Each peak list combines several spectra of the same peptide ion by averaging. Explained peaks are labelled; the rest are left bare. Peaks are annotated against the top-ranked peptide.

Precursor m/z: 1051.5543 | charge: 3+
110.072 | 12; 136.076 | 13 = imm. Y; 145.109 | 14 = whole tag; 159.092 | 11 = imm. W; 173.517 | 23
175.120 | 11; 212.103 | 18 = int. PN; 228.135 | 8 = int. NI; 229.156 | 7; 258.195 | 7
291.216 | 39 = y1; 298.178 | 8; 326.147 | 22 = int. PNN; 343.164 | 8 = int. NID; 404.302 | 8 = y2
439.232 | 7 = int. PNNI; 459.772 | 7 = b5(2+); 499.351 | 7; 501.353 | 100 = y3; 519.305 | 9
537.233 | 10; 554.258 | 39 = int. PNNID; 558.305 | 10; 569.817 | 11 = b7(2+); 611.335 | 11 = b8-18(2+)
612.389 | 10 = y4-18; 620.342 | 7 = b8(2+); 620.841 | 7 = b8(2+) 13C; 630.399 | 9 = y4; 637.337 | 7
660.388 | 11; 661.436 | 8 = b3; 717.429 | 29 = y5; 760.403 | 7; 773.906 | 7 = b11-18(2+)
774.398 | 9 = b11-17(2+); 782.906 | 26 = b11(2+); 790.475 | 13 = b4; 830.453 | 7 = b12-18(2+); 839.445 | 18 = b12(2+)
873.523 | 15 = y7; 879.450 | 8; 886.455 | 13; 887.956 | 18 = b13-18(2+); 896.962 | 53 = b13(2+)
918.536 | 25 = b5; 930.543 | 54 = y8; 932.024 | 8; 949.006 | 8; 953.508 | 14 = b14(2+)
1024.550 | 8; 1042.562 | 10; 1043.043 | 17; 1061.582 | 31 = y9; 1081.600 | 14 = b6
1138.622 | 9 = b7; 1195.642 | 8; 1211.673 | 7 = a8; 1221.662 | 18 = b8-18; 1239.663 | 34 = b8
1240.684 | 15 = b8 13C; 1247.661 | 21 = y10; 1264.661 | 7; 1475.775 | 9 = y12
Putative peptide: [+144.1021]-K[+144.1021]LMEQYGTPNNIDIWMGGVSEPLK[+144.1021]
Probability correct: 99%
Runners-up: none found
Mods: an iTRAQ 4-plex tag on the N-terminus, an iTRAQ 4-plex tag on K1 and an iTRAQ 4-plex tag on K24; Elemental formula: C133[13C]9H226N33[15N]3O40S2; Calculated monoisotopic mass: 3151.6411 Da; Bonds covered: 18 of 23

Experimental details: Sample source (organism): Plasmodium falciparum. Fragmentation: HCD.